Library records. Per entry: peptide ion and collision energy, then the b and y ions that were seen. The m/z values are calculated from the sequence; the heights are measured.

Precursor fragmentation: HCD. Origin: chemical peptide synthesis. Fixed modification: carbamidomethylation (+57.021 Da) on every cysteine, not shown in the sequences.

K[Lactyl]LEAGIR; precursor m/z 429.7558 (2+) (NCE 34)
> (175.119,64) (y1)
> (286.158,2) (b5^2+)
> (288.203,19) (y2)
> (314.207,9) (b2)
> (345.224,9) (y3)
> (416.262,42) (y4)
> (443.250,6) (b3)
> (545.304,100) (y5)
> (658.388,50) (y6)

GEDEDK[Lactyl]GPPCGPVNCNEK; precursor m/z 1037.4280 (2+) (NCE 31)
> (147.113,100) (y1)
> (187.071,22) (b2)
> (276.155,47) (y2)
> (302.098,70) (b3)
> (390.198,60) (y3)
> (431.141,20) (b4)
> (546.168,38) (b5)
> (636.279,7) (y11^2+)
> (656.262,4) (b12^2+)
> (746.284,50) (b6)
> (803.305,97) (b7)
> (822.361,63) (y14^2+)
> (900.358,12) (b8)
> (917.415,99) (y8)
> (944.396,6) (y16^2+)
> (997.411,10) (b9)
> (1077.445,3) (y9)
> (1157.442,2) (b10)
> (1214.463,18) (b11)
> (1328.572,11) (y12)
> (1643.715,17) (y14)
> (1887.785,3) (y16)

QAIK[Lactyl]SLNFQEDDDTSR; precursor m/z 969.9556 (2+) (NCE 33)
> (175.119,100) (y1)
> (200.103,15) (b2)
> (262.151,9) (y2)
> (313.187,20) (b3)
> (363.199,12) (y3)
> (556.728,9) (y9^2+)
> (593.253,9) (y5)
> (965.381,9) (y8)
> (1112.449,11) (y9)
> (1226.492,12) (y10)
> (1426.608,13) (y12)
> (1626.724,10) (y13)

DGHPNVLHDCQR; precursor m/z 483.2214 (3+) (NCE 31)
> (173.056,2) (b2)
> (175.119,76) (y1)
> (303.178,30) (y2)
> (310.115,55) (b3)
> (358.151,30) (y5^2+)
> (414.693,4) (y6^2+)
> (435.714,4) (b8^2+)
> (463.208,23) (y3)
> (464.227,17) (y7^2+)
> (493.228,7) (b9^2+)
> (521.210,7) (b5)
> (521.248,9) (y8^2+)
> (569.775,100) (y9^2+)
> (573.243,3) (b10^2+)
> (578.235,42) (y4)
> (620.279,28) (b6)
> (666.815,2) (y11^2+)
> (715.294,56) (y5)
> (733.363,7) (b7)
> (828.378,24) (y6)
> (927.447,6) (y7)
> (1041.489,1) (y8)

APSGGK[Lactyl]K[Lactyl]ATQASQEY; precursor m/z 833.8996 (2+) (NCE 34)
> (169.097,20) (b2)
> (182.081,77) (y1)
> (256.129,11) (b3)
> (311.124,15) (y2)
> (313.151,4) (b4)
> (370.172,9) (b5)
> (385.706,25) (b7^2+)
> (421.224,19) (b8^2+)
> (439.182,8) (y3)
> (471.748,24) (b9^2+)
> (526.214,9) (y4)
> (535.777,20) (b10^2+)
> (570.288,49) (b6)
> (571.296,59) (b11^2+)
> (614.812,6) (b12^2+)
> (743.363,6) (b14^2+)
> (770.404,100) (b7)
> (841.441,78) (b8)
> (942.489,45) (b9)
> (1070.548,37) (b10)
> (1141.585,22) (b11)
> (1228.617,9) (b12)

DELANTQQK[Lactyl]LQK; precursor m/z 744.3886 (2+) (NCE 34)
> (147.113,13) (y1)
> (245.077,100) (b2)
> (275.171,9) (y2)
> (358.161,33) (b3)
> (388.255,15) (y3)
> (429.198,7) (b4)
> (473.272,1) (y7^2+)
> (543.241,2) (b5)
> (588.372,19) (y4)
> (644.289,2) (b6)
> (716.430,14) (y5)
> (772.347,1) (b7)
> (844.489,14) (y6)
> (945.536,23) (y7)
> (1059.579,37) (y8)
> (1100.522,1) (b9)
> (1130.616,31) (y9)
> (1243.700,5) (y10)

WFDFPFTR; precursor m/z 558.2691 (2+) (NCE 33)
> (175.119,12) (y1)
> (260.648,5) (y4^2+)
> (276.167,4) (y2)
> (334.155,5) (b2)
> (423.235,7) (y3)
> (449.182,5) (b3)
> (520.288,65) (y4)
> (667.356,100) (y5)
> (782.383,78) (y6)
> (929.452,54) (y7)

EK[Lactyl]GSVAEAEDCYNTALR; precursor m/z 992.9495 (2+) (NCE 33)
> (175.119,100) (y1)
> (288.203,20) (y2)
> (330.166,69) (b2)
> (359.240,29) (y3)
> (387.187,40) (b3)
> (460.288,22) (y4)
> (474.219,18) (b4)
> (573.288,9) (b5)
> (574.331,32) (y5)
> (737.394,26) (y6)
> (1655.733,30) (y15)

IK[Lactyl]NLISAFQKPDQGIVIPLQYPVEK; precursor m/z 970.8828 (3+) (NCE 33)
> (147.113,11) (y1)
> (276.155,24) (y2)
> (314.207,65) (b2)
> (375.224,6) (y3)
> (428.250,93) (b3)
> (472.277,100) (y4)
> (487.271,4) (y8^2+)
> (541.334,37) (b4)
> (635.340,31) (y5)
> (654.419,3) (b5)
> (763.398,8) (y6)
> (876.483,6) (y7)
> (912.517,3) (y16^2+)
> (973.535,81) (y8)
> (976.546,2) (y17^2+)
> (1086.619,15) (y9)
> (1087.615,11) (b9)
> (1129.115,2) (y20^2+)
> (1185.657,9) (y21^2+)
> (1185.688,9) (y10)
> (1355.793,3) (y12)
> (1695.932,12) (y15)
> (1825.022,2) (b16)

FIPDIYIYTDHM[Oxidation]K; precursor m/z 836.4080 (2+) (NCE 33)
> (147.113,29) (y1)
> (261.160,28) (b2)
> (294.148,29) (y2)
> (358.213,14) (b3)
> (431.207,49) (y3)
> (473.239,8) (b4)
> (546.234,13) (y4)
> (600.292,9) (y9^2+)
> (647.282,31) (y5)
> (706.332,26) (y11^2+)
> (810.345,100) (y6)
> (923.429,51) (y7)
> (1086.492,55) (y8)
> (1199.577,18) (y9)
> (1314.604,15) (y10)
> (1411.656,32) (y11)

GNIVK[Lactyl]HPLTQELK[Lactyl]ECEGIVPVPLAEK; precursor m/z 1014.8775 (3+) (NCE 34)
> (147.113,15) (y1)
> (172.072,8) (b2)
> (276.155,9) (y2)
> (285.156,14) (b3)
> (347.193,20) (y3)
> (557.329,100) (y5)
> (721.399,18) (b6)
> (753.451,55) (y7)
> (852.519,26) (y8)
> (931.536,9) (b8)
> (1022.624,17) (y10)
> (1151.667,6) (y11)
> (1289.685,13) (b11)
> (1402.769,14) (b12)

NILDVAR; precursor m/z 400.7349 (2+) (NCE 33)
> (175.119,78) (y1)
> (228.134,14) (b2)
> (246.156,13) (y2)
> (341.218,1) (b3)
> (345.224,75) (y3)
> (460.251,52) (y4)
> (555.314,3) (b5)
> (573.336,100) (y5)
> (686.420,2) (y6)